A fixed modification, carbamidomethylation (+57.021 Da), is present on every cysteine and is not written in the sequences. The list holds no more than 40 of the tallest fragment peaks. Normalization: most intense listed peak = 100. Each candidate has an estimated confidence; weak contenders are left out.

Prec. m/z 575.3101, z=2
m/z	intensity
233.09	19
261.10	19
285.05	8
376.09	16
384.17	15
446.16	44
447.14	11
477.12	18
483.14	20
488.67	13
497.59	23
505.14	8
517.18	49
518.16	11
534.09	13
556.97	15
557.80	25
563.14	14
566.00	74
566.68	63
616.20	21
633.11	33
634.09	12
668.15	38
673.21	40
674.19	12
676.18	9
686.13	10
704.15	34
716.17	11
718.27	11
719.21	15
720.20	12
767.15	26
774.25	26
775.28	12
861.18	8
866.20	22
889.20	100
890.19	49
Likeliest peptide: FLDTGVAPTTK
Confidence in the match: 0.99
Modified residues: none
Chemical formula: C52H84N12O17
Theoretical neutral mass: 1148.6077 Da
Precursor error: -1.8 ppm
Share of listed intensity explained: 64%
Backbone bonds with an ion: 6 of 10
Neutral mass: 1148.606 Da
Residues whose order the peaks leave open: F1-L2, P8-K11
Matched peaks: 233.09 (a2), 261.10 (b2), 376.09 (b3), 446.16 (y4), 447.14 (y4 iso1), 477.12 (b4), 517.18 (y5), 518.16 (y5 iso1), 534.09 (b5), 566.00 (parent-H2O++), 616.20 (y6), 633.11 (b6), 634.09 (b6 iso1), 673.21 (y7), 674.19 (y7 iso1), 686.13 (b7-H2O), 704.15 (b7), 774.25 (y8), 775.28 (y8 iso1), 889.20 (y9), 890.19 (y9 iso1)

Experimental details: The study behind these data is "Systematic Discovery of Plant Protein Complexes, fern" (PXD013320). The biological source of the sample is Ceratopteris richardii. Sample conditions: run type: fraction series; material: frond extract; extract: native extract, size exclusion chromatography. Proteins were cut into peptides with trypsin. Instrument of acquisition: Orbitrap Fusion. Fragment m/z values are accurate only to about 0.5.